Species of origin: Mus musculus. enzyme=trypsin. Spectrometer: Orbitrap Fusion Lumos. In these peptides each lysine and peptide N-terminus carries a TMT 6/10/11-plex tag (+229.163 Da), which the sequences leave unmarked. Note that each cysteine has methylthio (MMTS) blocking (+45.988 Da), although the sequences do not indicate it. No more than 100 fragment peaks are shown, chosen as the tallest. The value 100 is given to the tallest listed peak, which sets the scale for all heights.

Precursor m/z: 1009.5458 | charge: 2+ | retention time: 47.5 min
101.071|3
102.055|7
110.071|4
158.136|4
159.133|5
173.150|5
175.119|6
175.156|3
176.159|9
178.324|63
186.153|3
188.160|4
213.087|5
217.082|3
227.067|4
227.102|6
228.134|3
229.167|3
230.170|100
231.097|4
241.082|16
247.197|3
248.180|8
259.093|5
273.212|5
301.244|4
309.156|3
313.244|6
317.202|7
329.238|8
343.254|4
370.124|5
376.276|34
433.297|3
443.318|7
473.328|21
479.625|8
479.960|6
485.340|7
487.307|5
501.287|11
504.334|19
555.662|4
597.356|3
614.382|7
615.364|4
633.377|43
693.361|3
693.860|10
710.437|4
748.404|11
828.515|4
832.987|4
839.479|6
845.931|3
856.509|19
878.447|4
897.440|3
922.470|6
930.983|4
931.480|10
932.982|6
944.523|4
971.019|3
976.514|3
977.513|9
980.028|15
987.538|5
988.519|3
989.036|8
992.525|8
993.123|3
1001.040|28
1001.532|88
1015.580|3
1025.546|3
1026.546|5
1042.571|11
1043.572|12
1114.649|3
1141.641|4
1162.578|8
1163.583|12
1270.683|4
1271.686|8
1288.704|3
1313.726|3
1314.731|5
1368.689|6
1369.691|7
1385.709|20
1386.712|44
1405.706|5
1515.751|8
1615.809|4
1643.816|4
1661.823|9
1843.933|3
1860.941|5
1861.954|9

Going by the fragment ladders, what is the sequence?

The precursor, m/z 1009.5458 with charge state 2+, has neutral mass 2017.077 Da.

y ladder (C-terminus first), start = water + proton (19.018):
y1 376.276: +357.258 = K(+229.16)
y2 504.334: +128.058 = Q
y3 633.377: +129.043 = E
y4 748.404: +115.027 = maybe D
y6 976.514: +228.110 = a gap that may be D + L/I, or E + V, or M + P (this step gives no order)
y 1162.578: +186.064 = a gap that may be W, or A + D, or E + G (this step gives no order)
Last y ion to whole peptide (MH+): 855.51 = a gap that this step does not resolve

Take a proton (1.007) as the start and read the b series from the N-terminus:
b1 329.238: +328.231 = V with the terminal +229.16
b2 485.340: +156.102 = R
b3 614.382: +129.042 = E
b5 856.509: +242.127 = a gap that may be E + L/I (this step gives no order)
b 1042.571: +186.062 = a gap that may be W, or A + D, or E + G (this step gives no order)
b 1141.641: +99.070 = V
b 1270.683: +129.042 = E
b 1385.709: +115.026 = maybe D
How far from the last b ion to MH+ minus water? 614.36 = a gap that this step does not resolve

Putting the steps together: VRE[242.127][186.062]VE[115.026]EQK. This is not a full sequence.

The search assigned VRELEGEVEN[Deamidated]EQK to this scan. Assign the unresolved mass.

Gap 242.127 -> LE (242.127)
Gap 186.062 -> GE (186.064)
Gap 115.026 -> N[Deamidated] (115.027)
Whole peptide: calculated 2017.073 Da, measured 2017.077.

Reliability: 99%
Assigned peaks: tag ion (230.170), y3 (633.377), y1 (376.276), b10 (1385.709), b5 (856.509), y2 (504.334), y8 13C (1163.583), b7 13C (1043.572), b7 (1042.571), y4 (748.404), y8 (1162.578), b1 (329.238), b2 (485.340), imm E (102.055), b3 (614.382), b10-NH3 13C (1369.691), b10-NH3 (1368.689), b5-NH3 (839.479), y2-NH3 (487.307), b4-NH3 (710.437), b8 (1141.641), b9 (1270.683), y3-H2O (615.364), a1 (301.244), a5 (828.515), y6 (976.514), b10 2+ (693.361), b7-NH3 (1025.546), b3-NH3 (597.356), imm Q (101.071)